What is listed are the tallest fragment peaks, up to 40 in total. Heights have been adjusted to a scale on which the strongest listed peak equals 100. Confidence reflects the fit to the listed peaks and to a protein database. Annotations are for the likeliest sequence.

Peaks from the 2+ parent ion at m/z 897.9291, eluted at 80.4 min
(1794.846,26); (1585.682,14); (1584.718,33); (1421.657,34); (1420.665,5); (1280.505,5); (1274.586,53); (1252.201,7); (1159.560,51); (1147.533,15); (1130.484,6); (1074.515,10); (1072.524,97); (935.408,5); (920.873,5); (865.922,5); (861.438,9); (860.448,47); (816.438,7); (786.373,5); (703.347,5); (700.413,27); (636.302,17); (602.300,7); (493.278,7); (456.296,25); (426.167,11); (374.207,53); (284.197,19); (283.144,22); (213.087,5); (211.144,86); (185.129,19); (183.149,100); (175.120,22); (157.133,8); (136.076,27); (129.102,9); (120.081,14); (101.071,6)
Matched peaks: 175.120 [y1 +R], 456.296 [y4 +PAI], 700.413 [y6 +PF], 860.448 [y7 +C(cam)], 1072.524 [y9 +PD], 1159.560 [y10 +S], 1274.586 [y11 +D], 1421.657 [y12 +F], 1584.718 [y13 +Y], 211.144 [b2 +PI], 374.207 [b3 +Y], 636.302 [b5 +FD], 935.408 [b8 +SPD], 183.149 [a2], 1794.846 [prec], 157.133 [AI-CO internal], 185.129 [AI internal], 213.087 [PD internal], 426.167 [YFD internal], 120.081 [imm(F)], 136.076 [imm(Y)]
Peptide matches:
1. PIYFDSPDC(cam)PFPAIR (confidence 0.99)
PTMs: carbamidomethylation on C9; Elemental formula: C84H119N19O23S; Precursor mass error: -0.6 ppm; Explained intensity: 82%; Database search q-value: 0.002; Organism: Drosophila melanogaster; Neutral mass: 1793.844 Da; Residues the ladder does not order: P1-I2, P7-D8, P10-F11, P12-I14

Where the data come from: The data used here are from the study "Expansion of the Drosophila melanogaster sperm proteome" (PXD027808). Material from Drosophila melanogaster was analysed. The sample: strain: w1118; material: sperm from seminal vesicles; time: 7 days old; medium: cornmeal medium. The peptides come from proteins digested with trypsin. Instrument used: Q Exactive.